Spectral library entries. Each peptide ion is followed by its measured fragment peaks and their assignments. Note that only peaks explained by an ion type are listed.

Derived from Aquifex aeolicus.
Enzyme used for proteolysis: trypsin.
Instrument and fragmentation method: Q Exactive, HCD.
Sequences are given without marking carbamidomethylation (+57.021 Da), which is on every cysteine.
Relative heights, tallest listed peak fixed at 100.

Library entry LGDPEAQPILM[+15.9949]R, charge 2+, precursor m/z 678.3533
(175.119; 27) y1
(286.138; 32) b3
(298.140; 25) int. PEA
(342.129; 19) int. DPE
(426.197; 19) int. PEAQ
(535.786; 63) y9^2+
(581.381; 43) y5-CH4SO
(583.271; 11) b6
(645.375; 100) y5
(773.435; 35) y6
(780.473; 15) y7-CH4SO
(844.471; 38) y7
(973.514; 11) y8
Estimated confidence: 0.99

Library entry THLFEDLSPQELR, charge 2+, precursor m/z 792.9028
(175.118; 25) y1
(211.119; 16) a2
(239.113; 100) b2
(288.203; 17) y2
(352.197; 60) b3
(742.388; 21) y12^2+
(842.480; 25) y7
(957.501; 22) y8
(1086.558; 34) y9
(1233.608; 93) y10
(1346.698; 77) y11
Estimated confidence: 0.99

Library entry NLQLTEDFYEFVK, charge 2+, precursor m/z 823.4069
(200.139; 100) a2
(228.134; 41) b2
(356.192; 81) b3
(393.248; 23) y3
(700.837; 27) y11-H2O^2+
(832.425; 35) y6
(947.449; 37) y7
(1076.496; 38) y8
(1177.539; 95) y9
(1401.659; 22) y11-NH3
Estimated confidence: 0.99